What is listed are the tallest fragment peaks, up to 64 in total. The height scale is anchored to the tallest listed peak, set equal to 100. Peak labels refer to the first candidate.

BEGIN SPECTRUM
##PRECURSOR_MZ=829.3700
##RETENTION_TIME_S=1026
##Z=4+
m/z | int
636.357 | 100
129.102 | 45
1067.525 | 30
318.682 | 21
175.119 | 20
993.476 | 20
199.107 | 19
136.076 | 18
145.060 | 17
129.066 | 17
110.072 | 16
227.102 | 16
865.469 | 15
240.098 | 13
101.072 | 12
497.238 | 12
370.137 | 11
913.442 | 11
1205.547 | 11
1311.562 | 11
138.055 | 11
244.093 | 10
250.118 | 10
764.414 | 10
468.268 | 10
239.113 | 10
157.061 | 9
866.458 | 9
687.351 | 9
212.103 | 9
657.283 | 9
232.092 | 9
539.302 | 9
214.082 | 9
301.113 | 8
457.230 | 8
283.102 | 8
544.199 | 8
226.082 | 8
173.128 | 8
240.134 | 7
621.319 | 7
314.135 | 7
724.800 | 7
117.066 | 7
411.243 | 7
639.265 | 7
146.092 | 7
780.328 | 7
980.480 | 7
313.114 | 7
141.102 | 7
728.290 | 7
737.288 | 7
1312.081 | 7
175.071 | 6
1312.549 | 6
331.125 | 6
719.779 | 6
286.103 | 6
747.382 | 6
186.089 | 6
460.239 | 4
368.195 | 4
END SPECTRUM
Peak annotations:
imm Q	101.072
imm H	110.072
a2	117.066
internal AG	129.066
b2	145.060
internal SS-H2O	157.061
internal SS	175.071
y1	175.119
internal PE-CO	199.107
b3-H2O	214.082
internal PE	227.102
b3	232.092
b4-H2O	301.113
internal QSD-H2O	313.114
internal PES	314.135
y6(2+)	318.682
internal QSD	331.125
y3	411.243
y4	468.268
y5	539.302
y6	636.357
b15-NH3(2+)	728.290
y7-NH3	747.382
y7	764.414
b16(2+)	780.328
y8	865.469
y9	980.480
y10	1067.525
Call: SGSSSSSIPESQSNHSNQSDSGVSDTQPAGHVR isolated at M+1
ID confidence: 85%
Theoretical neutral mass: 3312.4475 Da
Intensity explained: 54%
Backbone bonds with an ion: 12 of 32
Protein: Ras-associated and pleckstrin homology domains-containing protein 1 (RAPH1, Q70E73)
Position in protein: 536-568
Residues the ladder does not order: S1-G2, S4-S16, N17-V23, H31-V32

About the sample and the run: Sample species: Homo sapiens. Experimental condition: material: breast tumor biopsy tissue; clinical group: breast adenocarcinoma. Protease: trypsin. Fragmented using HCD.